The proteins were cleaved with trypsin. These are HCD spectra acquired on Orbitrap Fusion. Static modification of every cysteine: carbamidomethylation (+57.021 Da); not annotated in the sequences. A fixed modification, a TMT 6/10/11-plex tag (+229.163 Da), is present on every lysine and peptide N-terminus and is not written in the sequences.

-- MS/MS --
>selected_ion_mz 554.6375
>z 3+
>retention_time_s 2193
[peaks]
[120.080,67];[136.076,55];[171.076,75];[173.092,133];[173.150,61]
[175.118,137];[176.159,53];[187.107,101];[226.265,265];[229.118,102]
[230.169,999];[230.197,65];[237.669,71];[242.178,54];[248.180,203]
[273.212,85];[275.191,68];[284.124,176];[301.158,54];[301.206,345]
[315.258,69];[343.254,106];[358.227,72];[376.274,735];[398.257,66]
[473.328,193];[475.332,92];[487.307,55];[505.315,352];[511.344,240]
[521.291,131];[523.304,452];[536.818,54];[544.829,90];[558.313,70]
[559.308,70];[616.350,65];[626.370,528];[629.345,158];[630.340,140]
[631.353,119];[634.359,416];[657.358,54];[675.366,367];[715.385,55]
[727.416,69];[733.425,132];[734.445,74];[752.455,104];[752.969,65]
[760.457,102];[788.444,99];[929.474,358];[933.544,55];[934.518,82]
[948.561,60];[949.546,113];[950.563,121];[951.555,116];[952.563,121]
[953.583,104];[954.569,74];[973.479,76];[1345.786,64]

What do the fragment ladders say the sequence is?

From precursor m/z 554.6375 and charge 3+, the neutral mass comes to 1660.891 Da.

y series, C-terminal end first, starting from the mass of water plus a proton (19.018):
y1 376.274: +357.256 = K(+229.16)
y2 505.315: +129.041 = E
y3 634.359: +129.044 = E
y4 733.425: +99.066 = V
From the last y ion to the whole peptide (MH+): 928.47 = a gap of unknown composition

b series, N-terminal residue first, counted from a proton (1.007):
b1 301.206: +300.199 = A with the terminal +229.16
b2 398.257: +97.051 = P
b3 511.344: +113.087 = L/I
b4 626.370: +115.026 = D
b5 727.416: +101.046 = T
b7 929.474: +202.058 = tentatively A + M, or D + S, order unknown

That gives APLDT[202.058]VEEK; these steps do not settle the rest. Read L as L or I.

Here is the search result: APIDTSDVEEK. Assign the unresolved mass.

- SD: calculated 202.059, observed 202.058
The peptide's calculated mass is 1660.893 Da.

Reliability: 99%
Peak assignments: 230.169 [intact tag], 273.212 [a1], 301.206 [b1], 376.274 [y1], 398.257 [b2], 487.307 [y2-H2O], 505.315 [y2], 511.344 [b3], 616.350 [y3-H2O], 626.370 [b4], 634.359 [y3], 727.416 [b5], 733.425 [y4], 929.474 [b7]